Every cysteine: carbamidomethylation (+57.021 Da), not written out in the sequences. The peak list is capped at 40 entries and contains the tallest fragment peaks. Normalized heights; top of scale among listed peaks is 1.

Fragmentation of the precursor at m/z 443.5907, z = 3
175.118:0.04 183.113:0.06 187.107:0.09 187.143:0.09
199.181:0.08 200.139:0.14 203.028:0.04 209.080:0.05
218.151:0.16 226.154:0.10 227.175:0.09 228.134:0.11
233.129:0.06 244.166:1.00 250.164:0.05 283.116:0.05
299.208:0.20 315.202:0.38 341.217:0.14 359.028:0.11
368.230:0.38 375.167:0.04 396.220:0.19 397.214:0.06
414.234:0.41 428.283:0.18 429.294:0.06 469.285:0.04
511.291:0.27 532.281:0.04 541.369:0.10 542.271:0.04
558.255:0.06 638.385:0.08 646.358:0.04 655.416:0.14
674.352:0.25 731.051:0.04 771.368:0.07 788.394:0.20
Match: KGLDPYNLLAPK
Probability correct: 0.99
PTMs: none
Precursor error: +0.2 ppm
Intensity explained: 75%
Cleavages seen: 8 of 11
Protein match: Cytochrome c oxidase subunit 5B, mitochondrial (COX5B, M3YIS8)
Protein positions: 57-68
Interpreted peaks:
175.118:0.04(unassigned) 183.113:0.06(unassigned) 187.107:0.09(unassigned) 187.143:0.09(unassigned)
199.181:0.08(internal LL-CO) 200.139:0.14(internal NL-CO) 203.028:0.04(unassigned) 209.080:0.05(unassigned)
218.151:0.16(unassigned) 226.154:0.10(y2-H2O) 227.175:0.09(internal LL) 228.134:0.11(internal NL)
233.129:0.06(unassigned) 244.166:1.00(y2) 250.164:0.05(unassigned) 283.116:0.05(unassigned)
299.208:0.20(b3) 315.202:0.38(y3) 341.217:0.14(internal NLL) 359.028:0.11(unassigned)
368.230:0.38(unassigned) 375.167:0.04(internal PYN) 396.220:0.19(b4-H2O) 397.214:0.06(b4-NH3)
414.234:0.41(b4) 428.283:0.18(y4) 429.294:0.06(unassigned) 469.285:0.04(unassigned)
511.291:0.27(b5) 532.281:0.04(unassigned) 541.369:0.10(y5) 542.271:0.04(unassigned)
558.255:0.06(unassigned) 638.385:0.08(y6-NH3) 646.358:0.04(a6) 655.416:0.14(y6)
674.352:0.25(b6) 731.051:0.04(unassigned) 771.368:0.07(b7-NH3) 788.394:0.20(b7)

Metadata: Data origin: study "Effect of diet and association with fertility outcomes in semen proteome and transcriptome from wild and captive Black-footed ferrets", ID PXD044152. Biological source: Mustela nigripes. The peptides come from proteins digested with trypsin.